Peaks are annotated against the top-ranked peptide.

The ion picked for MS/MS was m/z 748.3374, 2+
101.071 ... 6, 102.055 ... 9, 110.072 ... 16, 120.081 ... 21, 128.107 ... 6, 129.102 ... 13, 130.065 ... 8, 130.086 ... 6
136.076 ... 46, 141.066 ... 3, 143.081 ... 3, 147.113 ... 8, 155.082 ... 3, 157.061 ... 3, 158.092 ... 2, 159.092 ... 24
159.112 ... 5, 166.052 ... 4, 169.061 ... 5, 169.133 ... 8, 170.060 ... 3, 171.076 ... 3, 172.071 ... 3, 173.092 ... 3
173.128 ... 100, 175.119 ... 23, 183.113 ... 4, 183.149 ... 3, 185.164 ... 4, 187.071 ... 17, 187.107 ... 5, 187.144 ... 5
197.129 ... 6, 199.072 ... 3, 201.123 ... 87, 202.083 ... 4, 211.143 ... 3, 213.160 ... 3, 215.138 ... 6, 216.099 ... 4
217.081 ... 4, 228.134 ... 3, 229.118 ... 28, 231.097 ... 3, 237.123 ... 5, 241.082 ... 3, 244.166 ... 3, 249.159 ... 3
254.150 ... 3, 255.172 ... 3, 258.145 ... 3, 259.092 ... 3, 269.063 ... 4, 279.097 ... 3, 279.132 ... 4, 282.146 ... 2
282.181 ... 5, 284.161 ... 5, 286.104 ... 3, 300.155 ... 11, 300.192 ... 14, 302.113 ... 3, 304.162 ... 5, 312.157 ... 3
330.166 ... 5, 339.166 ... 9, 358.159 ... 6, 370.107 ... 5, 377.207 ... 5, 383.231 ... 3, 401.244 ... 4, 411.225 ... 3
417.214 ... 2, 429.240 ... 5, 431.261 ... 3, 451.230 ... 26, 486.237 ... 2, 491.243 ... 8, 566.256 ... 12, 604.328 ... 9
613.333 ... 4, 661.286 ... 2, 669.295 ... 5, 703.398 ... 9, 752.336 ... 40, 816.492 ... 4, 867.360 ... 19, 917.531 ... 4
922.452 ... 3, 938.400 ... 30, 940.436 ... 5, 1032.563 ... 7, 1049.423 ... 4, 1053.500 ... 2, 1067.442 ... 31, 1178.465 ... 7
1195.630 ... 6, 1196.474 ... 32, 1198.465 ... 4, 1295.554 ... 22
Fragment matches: y1 (175.119), y2 (304.162), y3 (451.230), y4 (566.256), y5 (752.336), y6 (867.360), y7 (938.400), y8 (1067.442), y9 (1196.474), y10 (1295.554), b2 (201.123), b3 (300.192), y1-NH3 (158.092), y8-H2O (1049.423), y9-H2O (1178.465), b2-H2O (183.113), b3-H2O (282.181), b4-H2O (411.225), a2 (173.128), IV-CO internal (185.164), AD internal (187.071), IV internal (213.160), VE internal (229.118), EE-CO internal (231.097), EE-H2O internal (241.082), EE internal (259.092), DW internal (302.113), VEE internal (358.159), immonium E (102.055), immonium F (120.081), immonium W (159.092)
First choice: SIVEEADWDFER
Match probability: 99%
Other possibilities: none found
PTMs: none; Mass error: -1.6 ppm; Explained intensity: 61%; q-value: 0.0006; From protein: Nuclear RNA export factor 2 (nxf2, Q9VV73); Taxon: Drosophila melanogaster; Order taken from the database: S1-I2

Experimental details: organism=Drosophila melanogaster. The proteins had been digested by trypsin. These are HCD spectra acquired on Q Exactive.